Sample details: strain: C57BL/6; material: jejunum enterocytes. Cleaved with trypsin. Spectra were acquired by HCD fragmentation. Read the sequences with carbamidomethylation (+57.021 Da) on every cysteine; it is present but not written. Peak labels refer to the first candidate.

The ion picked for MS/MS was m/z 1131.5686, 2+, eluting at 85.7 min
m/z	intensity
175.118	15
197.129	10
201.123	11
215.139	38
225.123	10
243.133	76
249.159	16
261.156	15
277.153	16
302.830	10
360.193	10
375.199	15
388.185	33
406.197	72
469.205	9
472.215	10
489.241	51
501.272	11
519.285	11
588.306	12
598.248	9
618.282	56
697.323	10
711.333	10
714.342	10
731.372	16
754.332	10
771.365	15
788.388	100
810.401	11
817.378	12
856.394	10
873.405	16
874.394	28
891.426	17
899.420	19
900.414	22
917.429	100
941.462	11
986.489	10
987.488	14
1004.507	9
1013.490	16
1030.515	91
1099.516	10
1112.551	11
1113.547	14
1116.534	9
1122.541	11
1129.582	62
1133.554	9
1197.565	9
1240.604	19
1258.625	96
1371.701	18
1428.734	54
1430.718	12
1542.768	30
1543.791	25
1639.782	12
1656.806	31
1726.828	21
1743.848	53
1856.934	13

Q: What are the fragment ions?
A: {"788.388": "y7", "917.429": "y8", "1258.625": "y11", "1030.515": "y9", "243.133": "b2", "406.197": "b3", "1129.582": "y10", "618.282": "y5", "1428.734": "y13", "1743.848": "y16", "489.241": "y4", "215.139": "a2", "388.185": "b3-H2O", "1656.806": "y15", "1542.768": "y14", "874.394": "b8-NH3", "900.414": "y8-NH3", "1726.828": "y16-NH3", "1240.604": "y11-H2O", "899.420": "y8-H2O", "1371.701": "y12", "891.426": "b8", "873.405": "b8-H2O", "249.159": "int. LY-CO", "1013.490": "y9-NH3", "731.372": "y6", "277.153": "int. LY", "375.199": "y3", "261.156": "y2", "771.365": "y7-NH3", "1113.547": "y10-NH3 isotope", "987.488": "b9-NH3", "1856.934": "y17", "588.306": "b5-H2O", "817.378": "b7-NH3", "1639.782": "y15-NH3", "501.272": "b4-H2O", "201.123": "int. LS", "519.285": "b4", "1112.551": "y10-NH3", "986.489": "b9-H2O", "472.215": "y4-NH3", "714.342": "y6-NH3", "225.123": "b2-H2O", "1004.507": "b9", "1133.554": "b10"}

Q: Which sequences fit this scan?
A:
#1 ELYLSNNGIEVIEGLENNNK 0.99